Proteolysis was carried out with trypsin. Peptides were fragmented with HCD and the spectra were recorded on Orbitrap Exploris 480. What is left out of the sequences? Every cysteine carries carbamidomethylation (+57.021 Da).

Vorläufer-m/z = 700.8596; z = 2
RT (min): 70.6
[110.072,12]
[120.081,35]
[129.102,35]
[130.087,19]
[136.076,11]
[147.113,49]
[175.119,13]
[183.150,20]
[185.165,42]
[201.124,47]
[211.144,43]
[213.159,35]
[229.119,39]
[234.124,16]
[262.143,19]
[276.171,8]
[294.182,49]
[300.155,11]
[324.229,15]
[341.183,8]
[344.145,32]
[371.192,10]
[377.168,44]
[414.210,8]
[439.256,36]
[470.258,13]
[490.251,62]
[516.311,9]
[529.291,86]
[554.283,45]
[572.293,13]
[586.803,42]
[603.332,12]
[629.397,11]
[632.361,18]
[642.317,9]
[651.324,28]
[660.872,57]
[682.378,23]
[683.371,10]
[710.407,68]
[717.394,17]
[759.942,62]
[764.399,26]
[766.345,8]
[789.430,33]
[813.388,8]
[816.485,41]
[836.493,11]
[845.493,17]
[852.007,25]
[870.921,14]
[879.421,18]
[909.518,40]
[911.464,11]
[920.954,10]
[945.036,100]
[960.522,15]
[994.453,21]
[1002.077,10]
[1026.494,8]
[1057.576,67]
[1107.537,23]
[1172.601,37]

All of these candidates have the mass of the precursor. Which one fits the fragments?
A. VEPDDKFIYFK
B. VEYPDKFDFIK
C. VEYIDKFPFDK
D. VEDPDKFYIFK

Choose D, VEDPDKFYIFK. b and y ions matched to peaks: 10 for A, 7 for B, 6 for C and 14 for D.

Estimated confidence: high, 99%
Marked peaks:
| m/z | ion |
|---|---|
| 529.291 | y8++ |
| 1057.576 | y8 |
| 147.113 | y1 |
| 294.182 | y2 |
| 201.124 | a2 |
| 586.803 | y9++ |
| 229.119 | b2 |
| 1172.601 | y9 |
| 120.081 | Imm-F |
| 129.102 | y1-H2O |
| 344.145 | b3 |
| 651.324 | y10++ |
| 764.399 | PDKFYI internal |
| 1107.537 | b9 |
| 994.453 | b8 |
| 130.087 | y1-NH3 |
| 845.493 | y6 |
| 717.394 | y5 |
| 960.522 | y7 |
| 136.076 | Imm-Y |
| 642.317 | y10-H2O++ |
| 341.183 | PDK internal |
| 276.171 | y2-H2O |